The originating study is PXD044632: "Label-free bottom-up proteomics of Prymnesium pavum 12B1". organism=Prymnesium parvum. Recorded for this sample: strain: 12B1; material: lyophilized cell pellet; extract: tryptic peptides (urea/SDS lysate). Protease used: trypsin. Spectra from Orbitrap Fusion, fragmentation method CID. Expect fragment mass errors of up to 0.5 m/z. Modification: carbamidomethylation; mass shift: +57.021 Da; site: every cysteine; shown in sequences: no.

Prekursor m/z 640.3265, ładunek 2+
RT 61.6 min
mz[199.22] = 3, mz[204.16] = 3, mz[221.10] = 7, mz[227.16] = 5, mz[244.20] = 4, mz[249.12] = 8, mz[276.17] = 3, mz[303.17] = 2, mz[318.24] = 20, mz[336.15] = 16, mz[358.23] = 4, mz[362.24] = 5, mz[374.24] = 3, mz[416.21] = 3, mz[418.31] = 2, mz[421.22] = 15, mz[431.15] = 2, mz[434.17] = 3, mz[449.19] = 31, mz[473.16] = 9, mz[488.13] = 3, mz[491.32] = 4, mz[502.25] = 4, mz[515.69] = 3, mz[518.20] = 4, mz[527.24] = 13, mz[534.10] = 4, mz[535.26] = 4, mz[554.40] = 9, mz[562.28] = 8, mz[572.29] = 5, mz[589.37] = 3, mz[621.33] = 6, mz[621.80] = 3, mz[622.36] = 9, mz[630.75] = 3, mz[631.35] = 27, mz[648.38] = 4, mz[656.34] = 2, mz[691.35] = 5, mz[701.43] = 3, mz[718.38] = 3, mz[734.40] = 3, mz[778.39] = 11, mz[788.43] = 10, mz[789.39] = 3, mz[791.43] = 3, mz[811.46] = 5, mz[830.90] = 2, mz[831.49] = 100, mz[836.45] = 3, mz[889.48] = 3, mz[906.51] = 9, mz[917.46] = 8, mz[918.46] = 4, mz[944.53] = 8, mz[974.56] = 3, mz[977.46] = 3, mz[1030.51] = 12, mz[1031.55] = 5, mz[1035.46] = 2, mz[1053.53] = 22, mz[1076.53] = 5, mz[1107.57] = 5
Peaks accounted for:
y2: 204.16
y3: 303.17
y4: 418.31
y6: 562.28
y7: 691.35
y8: 778.39
y9: 906.51
y10: 1053.53
y10++: 527.24
b2: 227.16
b3: 374.24
b4: 502.25
b5: 589.37
b6: 718.38
b9: 977.46
b10: 1076.53
y9-NH3: 889.48
y10-H2O: 1035.46
b5-NH3: 572.29
b6-NH3: 701.43
a2: 199.22
precursor-H2O++: 631.35
First choice: ILFQSEGSDVGK
Match probability: 0.99
Elemental formula: C56H90N14O20; Error: -5.6 ppm; Protein's organism: Prymnesium parvum; Observed mass: 1278.638 Da; Residues whose order the peaks leave open: G7-S8, G11-K12